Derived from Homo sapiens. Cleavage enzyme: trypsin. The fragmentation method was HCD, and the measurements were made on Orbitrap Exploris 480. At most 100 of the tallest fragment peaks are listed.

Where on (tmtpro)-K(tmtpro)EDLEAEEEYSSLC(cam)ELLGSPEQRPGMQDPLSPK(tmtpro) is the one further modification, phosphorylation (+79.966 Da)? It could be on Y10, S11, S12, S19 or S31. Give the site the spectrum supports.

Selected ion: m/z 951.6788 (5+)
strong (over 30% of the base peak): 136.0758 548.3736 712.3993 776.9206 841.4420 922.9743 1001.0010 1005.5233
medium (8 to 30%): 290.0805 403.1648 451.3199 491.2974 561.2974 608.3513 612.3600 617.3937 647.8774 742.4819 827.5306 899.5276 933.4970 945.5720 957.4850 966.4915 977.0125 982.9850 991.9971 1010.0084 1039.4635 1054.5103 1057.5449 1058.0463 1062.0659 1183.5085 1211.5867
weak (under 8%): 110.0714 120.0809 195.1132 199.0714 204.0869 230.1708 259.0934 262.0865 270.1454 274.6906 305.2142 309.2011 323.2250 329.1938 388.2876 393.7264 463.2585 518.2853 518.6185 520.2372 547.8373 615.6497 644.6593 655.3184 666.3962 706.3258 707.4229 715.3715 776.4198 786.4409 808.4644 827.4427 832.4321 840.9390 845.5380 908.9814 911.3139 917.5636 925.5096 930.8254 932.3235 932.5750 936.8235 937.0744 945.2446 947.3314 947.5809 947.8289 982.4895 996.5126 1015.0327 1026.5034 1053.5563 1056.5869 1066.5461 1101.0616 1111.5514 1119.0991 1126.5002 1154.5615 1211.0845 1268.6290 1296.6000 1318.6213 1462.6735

The site is S31, and the peptide is written (tmtpro)-K(tmtpro)EDLEAEEEYSSLC(cam)ELLGSPEQRPGMQDPLS(ph)PK(tmtpro). The ion evidence from y5++ at 463.2585, y5 at 925.5096 and y14++ at 982.4895 matches a modified S31 and not a modification on S19. Checked against y5 at 925.5096, b12++ at 1010.0084 and y16++ at 1054.5103: S31 fits, no fit for S12. With the modification on S31 there is a fit to b11++ at 966.4915, b12++ at 1010.0084 and y16++ at 1054.5103; with it on S11 there is not.

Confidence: 0.99
Ions assigned:
136.0758: immonium Y
259.0934: int EE
262.0865: int C(cam)E-CO
274.6906: y2++
290.0805: int C(cam)E
305.2142: intact tag
309.2011: y3-H3PO4++
403.1648: int LC(cam)E
451.3199: y1
463.2585: y5++
491.2974: b3++
547.8373: b4++
548.3736: y2
612.3600: b5++
617.3937: y3-H3PO4
647.8774: b6++
655.3184: y14+++
712.3993: b7++
715.3715: y3
776.9206: b8++
827.5306: y5-H3PO4
832.4321: b9-H2O++
841.4420: b9++
922.9743: b10++
925.5096: y5
933.4970: y14-H3PO4++
957.4850: b11-H2O++
966.4915: b11++
977.0125: y15-H3PO4++
982.4895: y14++
982.9850: y14++ 13C
1001.0010: b12-H2O++
1005.5233: y16-H3PO4++
1010.0084: b12++
1054.5103: y16++
1057.5449: b13-H2O++
1058.0463: b13-NH3++
1062.0659: y17-H3PO4++
1066.5461: b13++
1211.0845: b15++
1211.5867: b15++ 13C